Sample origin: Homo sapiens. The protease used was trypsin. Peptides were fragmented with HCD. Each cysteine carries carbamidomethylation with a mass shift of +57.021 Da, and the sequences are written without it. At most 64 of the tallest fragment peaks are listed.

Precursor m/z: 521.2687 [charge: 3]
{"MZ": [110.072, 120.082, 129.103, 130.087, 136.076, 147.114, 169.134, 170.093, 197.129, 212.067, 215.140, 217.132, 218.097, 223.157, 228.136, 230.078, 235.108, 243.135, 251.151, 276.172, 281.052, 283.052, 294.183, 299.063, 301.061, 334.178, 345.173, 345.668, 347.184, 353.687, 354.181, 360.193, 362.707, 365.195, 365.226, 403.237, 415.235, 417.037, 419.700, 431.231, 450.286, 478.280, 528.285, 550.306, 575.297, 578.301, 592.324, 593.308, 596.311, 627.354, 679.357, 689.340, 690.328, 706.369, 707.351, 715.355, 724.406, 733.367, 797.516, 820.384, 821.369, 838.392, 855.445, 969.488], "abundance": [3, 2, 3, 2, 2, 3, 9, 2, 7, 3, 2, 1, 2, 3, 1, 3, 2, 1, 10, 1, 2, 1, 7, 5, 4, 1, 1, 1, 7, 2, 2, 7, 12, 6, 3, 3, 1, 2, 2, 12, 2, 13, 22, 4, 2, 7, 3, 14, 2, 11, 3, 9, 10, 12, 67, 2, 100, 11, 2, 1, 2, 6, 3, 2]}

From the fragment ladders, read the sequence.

The precursor ion at m/z 521.2687 carries charge 3+, so its neutral mass is 1560.784 Da.

Start at 19.018 (water plus a proton) and follow the y series from the C-terminus:
y1 147.114: +128.096 = K
y2 294.183: +147.069 = F
y4 528.285: +234.102 = a gap consistent with A + Y, or F + S, or H + P
y5 627.354: +99.069 = V
y6 724.406: +97.052 = P
y7 855.445: +131.039 = M
y8 969.488: +114.043 = N
Last y -> MH+ (whole peptide): 592.30 = a gap, left open

b ions in order from the N-terminus, measured from a proton (1.007):
b2 251.151: +250.144 = a gap consistent with H + L/I
b3 365.195: +114.044 = N
b4 478.280: +113.085 = L/I
b5 593.308: +115.028 = perhaps D
b6 707.351: +114.043 = N
b7 838.392: +131.041 = M

From these steps alone: <250.144>NL<115.028>NMPV<234.102>FK. Any L could be I.

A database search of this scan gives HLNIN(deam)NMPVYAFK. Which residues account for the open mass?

- HL: calculated 250.143, observed 250.144
- N(deam): calculated 115.027, observed 115.028
- YA: calculated 234.100, observed 234.102
Whole peptide: calculated 1560.776 Da, measured 1560.784.

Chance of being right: 95%
Ion assignments:
| m/z | ion |
|---|---|
| 147.114 | y1 |
| 294.183 | y2 |
| 528.285 | y4 |
| 627.354 | y5 |
| 724.406 | y6 |
| 362.707 | y6++ |
| 855.445 | y7 |
| 969.488 | y8 |
| 251.151 | b2 |
| 365.195 | b3 |
| 478.280 | b4 |
| 593.308 | b5 |
| 707.351 | b6 |
| 354.181 | b6++ |
| 838.392 | b7 |
| 419.700 | b7++ |
| 129.103 | y1-H2O |
| 130.087 | y1-NH3 |
| 276.172 | y2-H2O |
| 347.184 | b3-H2O |
| 575.297 | b5-H2O |
| 689.340 | b6-H2O |
| 690.328 | b6-NH3 |
| 345.173 | b6-H2O++ |
| 345.668 | b6-NH3++ |
| 820.384 | b7-H2O |
| 821.369 | b7-NH3 |
| 223.157 | a2 |
| 450.286 | a4 |
| 679.357 | a6 |
| 169.134 | internal PV-CO |
| 197.129 | internal PV |
| 228.136 | internal LN |
| 230.078 | internal N(deam)N |
| 235.108 | internal YA |
| 334.178 | internal VYA |
| 360.193 | internal PVY |
| 431.231 | internal PVYA |
| 578.301 | internal PVYAF |
| 110.072 | imm. H |
| 120.082 | imm. F |
| 136.076 | imm. Y |